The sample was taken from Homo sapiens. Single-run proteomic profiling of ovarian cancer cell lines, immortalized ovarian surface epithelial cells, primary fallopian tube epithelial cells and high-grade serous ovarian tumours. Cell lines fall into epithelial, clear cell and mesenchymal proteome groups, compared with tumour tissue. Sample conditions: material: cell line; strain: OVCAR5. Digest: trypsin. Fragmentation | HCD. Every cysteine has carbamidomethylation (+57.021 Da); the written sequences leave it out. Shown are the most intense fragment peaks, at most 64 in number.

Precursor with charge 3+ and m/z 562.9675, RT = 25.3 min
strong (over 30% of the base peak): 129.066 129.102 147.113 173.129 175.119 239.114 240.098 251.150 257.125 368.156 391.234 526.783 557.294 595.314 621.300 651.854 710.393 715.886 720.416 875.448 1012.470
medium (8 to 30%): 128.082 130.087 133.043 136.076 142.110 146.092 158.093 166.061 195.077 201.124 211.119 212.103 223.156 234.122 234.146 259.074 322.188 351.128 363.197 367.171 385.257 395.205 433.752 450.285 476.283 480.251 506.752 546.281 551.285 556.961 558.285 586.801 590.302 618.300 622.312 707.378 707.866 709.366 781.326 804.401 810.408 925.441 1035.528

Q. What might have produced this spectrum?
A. QQQLHGERPHLTSR
How sure: 99%

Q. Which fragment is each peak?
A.
- 368.156: b3-NH3+
- 595.314: y10++
- 526.783: y9++
- 240.098: b2-NH3+
- 175.119: y1+
- 251.150: internal-LH
- 710.393: y6+
- 715.886: y12++
- 239.114: b2-H2O+
- 557.294: prec-NH3+++
- 651.854: y11++
- 257.125: b2+
- 556.961: prec-H2O+++
- 367.171: b3-H2O+
- 223.156: internal-LH-CO
- 707.378: y12-NH3++
- 476.283: y4+
- 480.251: b4-H2O+
- 586.801: y10-NH3++
- 158.093: y1-NH3+
- 363.197: y3+
- 618.300: b5-NH3+
- 433.752: y7++
- 1035.528: y9-NH3+

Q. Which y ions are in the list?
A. y1, y3, y4, y6, y7, y9, y10, y11 and y12.

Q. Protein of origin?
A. Coiled-coil domain-containing protein 137 (CCDC137, Q6PK04), residues 269 to 282.